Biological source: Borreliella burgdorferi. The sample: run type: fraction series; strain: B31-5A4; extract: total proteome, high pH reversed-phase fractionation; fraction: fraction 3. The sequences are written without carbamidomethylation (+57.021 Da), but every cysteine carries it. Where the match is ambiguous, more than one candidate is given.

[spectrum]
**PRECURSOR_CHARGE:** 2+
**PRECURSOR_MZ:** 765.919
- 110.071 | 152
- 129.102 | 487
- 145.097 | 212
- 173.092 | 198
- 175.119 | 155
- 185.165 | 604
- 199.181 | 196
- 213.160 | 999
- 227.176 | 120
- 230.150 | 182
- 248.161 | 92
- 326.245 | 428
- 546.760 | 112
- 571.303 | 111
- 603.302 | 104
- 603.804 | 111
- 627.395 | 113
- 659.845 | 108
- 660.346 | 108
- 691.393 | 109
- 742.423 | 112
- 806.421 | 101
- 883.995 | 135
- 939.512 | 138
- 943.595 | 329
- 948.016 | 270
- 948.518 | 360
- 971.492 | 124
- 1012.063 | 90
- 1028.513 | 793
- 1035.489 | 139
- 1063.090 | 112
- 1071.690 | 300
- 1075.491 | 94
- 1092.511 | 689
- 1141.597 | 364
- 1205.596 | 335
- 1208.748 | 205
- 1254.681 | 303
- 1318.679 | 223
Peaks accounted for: 175.119 y1 | 691.393 y5 | 806.421 y6 | 1035.489 y8 | 1092.511 y9 | 546.760 y9 2+ | 1205.596 y10 | 603.302 y10 2+ | 1318.679 y11 | 659.845 y11 2+ | 213.160 b2 | 326.245 b3 | 627.395 y5-CH4SO | 742.423 y6-CH4SO | 971.492 y8-CH4SO | 1028.513 y9-CH4SO | 1075.491 y9-NH3 | 1141.597 y10-CH4SO | 571.303 y10-CH4SO 2+ | 1254.681 y11-CH4SO | 185.165 a2 | 199.181 IL-CO internal | 227.176 IL internal | 603.804 y10 2+ iso1 | 660.346 y11 2+ iso1
Candidates, best first:
- VILLGNDDQM(+15.99)IKR 99%
Mods: oxidation on M10
Calculated mass: 1529.8236 Da
Bond coverage: 7 of 12
Precursor neutral mass: 1529.823 Da